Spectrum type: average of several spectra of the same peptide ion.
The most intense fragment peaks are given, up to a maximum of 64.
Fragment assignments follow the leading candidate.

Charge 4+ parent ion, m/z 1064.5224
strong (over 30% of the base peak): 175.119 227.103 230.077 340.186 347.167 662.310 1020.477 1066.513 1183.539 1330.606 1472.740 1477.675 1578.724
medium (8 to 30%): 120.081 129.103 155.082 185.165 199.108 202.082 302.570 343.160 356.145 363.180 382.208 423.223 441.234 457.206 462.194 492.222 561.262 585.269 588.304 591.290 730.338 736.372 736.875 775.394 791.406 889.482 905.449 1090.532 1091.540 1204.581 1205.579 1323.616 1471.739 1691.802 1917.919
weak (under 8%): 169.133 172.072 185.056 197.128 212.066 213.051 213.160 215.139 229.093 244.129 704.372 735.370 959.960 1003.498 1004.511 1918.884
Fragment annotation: y1 = 175.119, y3 = 347.167, y4 = 462.194, y5 = 561.262, y6 = 662.310, y7 = 775.394, y9 = 1003.498, y10 = 1090.532, y11 = 1204.581, y14 = 1471.739, y14(2+) = 736.372, b2 = 230.077, b3 = 343.160, b2-H2O = 212.066, b2-NH3 = 213.051, a2 = 202.082, LPE internal = 340.186, PEE internal = 356.145, PGIN internal = 382.208, PEELNF internal = 730.338, F immonium = 120.081, y9 isotope = 1004.511, y10 isotope = 1091.540
Assignment: DNLPEELNFKPVADAIFN(deam)GGLVGEN(deam)GAPGINSDIITVDGDR (prob. 0.35) / DNLPEELNFKPVADAIFN(deam)GGLVGENGAPGIN(deam)SDIITVDGDR (prob. 0.20) / DNLPEELNFKPVADAIFNGGLVGEN(deam)GAPGIN(deam)SDIITVDGDR (prob. 0.15) / DNLPEELN(deam)FKPVADAIFN(deam)GGLVGENGAPGINSDIITVDGDR (prob. 0.05) / something else (prob. 0.25)

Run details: Sample origin: Escherichia coli. The fragments were produced by HCD.